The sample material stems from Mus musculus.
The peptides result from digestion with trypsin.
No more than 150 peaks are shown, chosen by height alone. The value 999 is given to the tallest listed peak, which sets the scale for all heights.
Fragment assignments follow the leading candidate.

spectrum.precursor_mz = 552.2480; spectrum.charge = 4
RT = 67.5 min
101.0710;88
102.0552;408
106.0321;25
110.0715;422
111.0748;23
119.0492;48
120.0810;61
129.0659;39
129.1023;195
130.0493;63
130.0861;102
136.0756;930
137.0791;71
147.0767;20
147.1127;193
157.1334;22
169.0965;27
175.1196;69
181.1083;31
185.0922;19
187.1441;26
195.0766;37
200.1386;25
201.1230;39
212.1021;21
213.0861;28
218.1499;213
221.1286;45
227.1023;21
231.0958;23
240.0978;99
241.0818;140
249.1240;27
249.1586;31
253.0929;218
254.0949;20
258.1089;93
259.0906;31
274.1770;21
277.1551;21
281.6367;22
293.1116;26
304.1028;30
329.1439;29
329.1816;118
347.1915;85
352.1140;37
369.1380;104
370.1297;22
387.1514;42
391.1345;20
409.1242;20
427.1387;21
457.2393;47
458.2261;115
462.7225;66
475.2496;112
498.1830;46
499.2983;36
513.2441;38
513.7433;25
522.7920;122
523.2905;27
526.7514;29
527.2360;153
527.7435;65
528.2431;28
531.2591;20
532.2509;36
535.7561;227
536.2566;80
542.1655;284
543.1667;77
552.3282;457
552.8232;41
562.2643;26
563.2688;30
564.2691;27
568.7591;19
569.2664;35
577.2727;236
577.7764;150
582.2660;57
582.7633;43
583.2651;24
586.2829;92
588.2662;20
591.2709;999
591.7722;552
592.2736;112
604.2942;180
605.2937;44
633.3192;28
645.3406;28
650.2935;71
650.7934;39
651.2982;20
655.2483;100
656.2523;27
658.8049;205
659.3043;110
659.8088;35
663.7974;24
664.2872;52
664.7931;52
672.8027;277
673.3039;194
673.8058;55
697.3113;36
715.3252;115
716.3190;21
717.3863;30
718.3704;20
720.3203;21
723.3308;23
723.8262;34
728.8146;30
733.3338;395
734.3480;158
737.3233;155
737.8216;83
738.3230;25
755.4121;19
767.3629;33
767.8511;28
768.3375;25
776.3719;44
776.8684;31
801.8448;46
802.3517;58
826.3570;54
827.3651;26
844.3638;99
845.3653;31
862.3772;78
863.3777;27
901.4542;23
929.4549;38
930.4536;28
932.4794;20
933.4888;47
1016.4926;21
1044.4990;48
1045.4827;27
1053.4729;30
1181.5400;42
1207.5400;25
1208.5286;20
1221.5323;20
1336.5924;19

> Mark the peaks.
101.07	imm Q
102.06	imm E
110.07	imm H
111.07	imm H isotope
129.10	y1-H2O
130.09	y1-NH3
136.08	imm Y
137.08	imm Y isotope
147.11	y1
200.14	y2-H2O
201.12	y2-NH3
218.15	y2
231.10	internal EE-CO
240.10	internal EQ-H2O
241.08	internal EE-H2O
253.09	b2
254.09	b2 isotope
258.11	internal EQ
259.09	internal EE
293.11	internal YE
329.14	internal QEA
329.18	y3-H2O
347.19	y3
369.14	internal EEQ-H2O
387.15	internal EEQ
409.12	b3-H2O
427.14	b3
457.24	y4-H2O
458.23	y4-NH3
462.72	b7++
475.25	y4
527.24	b8++
542.17	b4
543.17	b4 isotope
577.27	internal REQY
582.27	b9-H2O++
582.76	b9-H2O++ isotope
583.27	b9-H2O++ 2nd isotope
586.28	y5-H2O
591.27	b9++
591.77	b9++ isotope
592.27	b9++ 2nd isotope
604.29	y5
605.29	y5 isotope
655.25	b5
656.25	b5 isotope
663.80	b10-H2O++
664.29	b10-NH3++
664.79	b10-NH3++ isotope
672.80	b10++
673.30	b10++ isotope
673.81	b10++ 2nd isotope
715.33	y6-H2O
728.81	b11-NH3++
733.33	y6
737.32	b11++
737.82	b11++ isotope
738.32	b11++ 2nd isotope
767.36	y12-H2O++
767.85	y12-NH3++
768.34	b6
776.37	y12++
776.87	y12++ isotope
801.84	b12++
802.35	b12++ isotope
844.36	y7-H2O
845.37	y7-H2O isotope
862.38	y7
863.38	y7 isotope
1053.47	b8
1181.54	b9

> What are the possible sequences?
  HDC(+71.04)DLLREQYEEEQEAK	very likely, 90%

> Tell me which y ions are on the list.
y1, y2, y3, y4, y5, y6, y7 and y12.

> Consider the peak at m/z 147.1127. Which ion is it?
Peak at m/z 147.1127, assigned y1: the last residue (K), charge 1+.

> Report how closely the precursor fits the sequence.
The m/z calculates to 552.2484, so the error is -0.7 ppm.

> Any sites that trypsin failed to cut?
Uncut after R7; total 1.